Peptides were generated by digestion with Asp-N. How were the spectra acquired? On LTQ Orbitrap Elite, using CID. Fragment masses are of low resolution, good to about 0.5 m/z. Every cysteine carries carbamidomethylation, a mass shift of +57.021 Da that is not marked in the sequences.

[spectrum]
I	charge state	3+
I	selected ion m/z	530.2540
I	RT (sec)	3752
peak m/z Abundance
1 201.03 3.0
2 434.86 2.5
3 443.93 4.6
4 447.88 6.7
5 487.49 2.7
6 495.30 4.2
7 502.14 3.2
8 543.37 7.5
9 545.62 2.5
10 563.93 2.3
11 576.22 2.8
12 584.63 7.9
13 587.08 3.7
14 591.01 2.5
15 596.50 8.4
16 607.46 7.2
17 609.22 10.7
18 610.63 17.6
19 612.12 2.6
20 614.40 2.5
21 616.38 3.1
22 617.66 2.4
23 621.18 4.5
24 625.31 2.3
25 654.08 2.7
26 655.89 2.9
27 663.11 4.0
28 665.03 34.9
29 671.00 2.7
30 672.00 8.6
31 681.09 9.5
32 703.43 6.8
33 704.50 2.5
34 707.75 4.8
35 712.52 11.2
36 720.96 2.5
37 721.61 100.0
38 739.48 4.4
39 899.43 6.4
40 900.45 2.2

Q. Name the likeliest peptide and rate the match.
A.
1. DIYHSSPVKGEDLE: very strong

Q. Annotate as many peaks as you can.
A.
607.46	b11++
616.38	b5
665.03	b12++
672.00	y12-H2O++
681.09	y12++
703.43	b6
704.50	b6 isotope
712.52	b13-H2O++
721.61	b13++
899.43	b8
900.45	b8 isotope